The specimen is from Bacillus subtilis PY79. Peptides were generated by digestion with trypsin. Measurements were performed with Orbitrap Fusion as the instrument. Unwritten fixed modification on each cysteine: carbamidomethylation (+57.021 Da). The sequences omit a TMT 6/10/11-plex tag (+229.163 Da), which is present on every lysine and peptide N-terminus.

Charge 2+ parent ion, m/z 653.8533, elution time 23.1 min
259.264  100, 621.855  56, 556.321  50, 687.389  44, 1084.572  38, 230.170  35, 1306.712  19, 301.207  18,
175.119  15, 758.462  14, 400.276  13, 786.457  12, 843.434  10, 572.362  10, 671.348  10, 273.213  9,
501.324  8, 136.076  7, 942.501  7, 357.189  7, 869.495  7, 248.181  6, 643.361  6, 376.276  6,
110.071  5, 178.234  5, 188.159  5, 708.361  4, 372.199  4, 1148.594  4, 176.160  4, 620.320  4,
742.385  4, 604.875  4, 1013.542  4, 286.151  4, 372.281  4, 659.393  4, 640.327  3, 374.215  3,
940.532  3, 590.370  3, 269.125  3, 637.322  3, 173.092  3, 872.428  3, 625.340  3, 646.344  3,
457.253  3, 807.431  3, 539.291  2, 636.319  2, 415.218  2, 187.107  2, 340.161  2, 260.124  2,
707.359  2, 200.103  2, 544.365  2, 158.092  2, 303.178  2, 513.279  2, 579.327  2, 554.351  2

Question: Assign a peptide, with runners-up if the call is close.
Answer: AVTAN(+0.98)VM(+15.99)AQR (0.99)

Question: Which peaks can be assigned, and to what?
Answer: 158.092: y1-NH3+ | 175.119: y1+ | 230.170: tag ion | 273.213: a1+ | 286.151: y2-NH3+ | 301.207: b1+ | 303.178: y2+ | 357.189: y3-NH3+ | 372.281: a2+ | 374.215: y3+ | 400.276: b2+ | 457.253: y4-CH4SO+ | 501.324: b3+ | 544.365: a4+ | 554.351: b4-H2O+ | 556.321: y5-CH4SO+ | 572.362: b4+ | 620.320: y5+ | 621.855: p-CH4SO++ | 659.393: a5+ | 671.348: y6-CH4SO+ | 687.389: b5+ | 742.385: y7-CH4SO+ | 758.462: a6+ | 786.457: b6+ | 843.434: y8-CH4SO+ | 869.495: b7-CH4SO+ | 940.532: b8-CH4SO+ | 942.501: y9-CH4SO+

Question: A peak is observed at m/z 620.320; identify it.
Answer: It is y5+ at m/z 620.320: the last 5 residues (VMAQR), charge 1+.

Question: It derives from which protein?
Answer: scyllo-inositol 2-dehydrogenase (NADP(+)) IolW (iolW, O32223), residues 203 to 212.

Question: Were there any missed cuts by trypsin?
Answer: None present.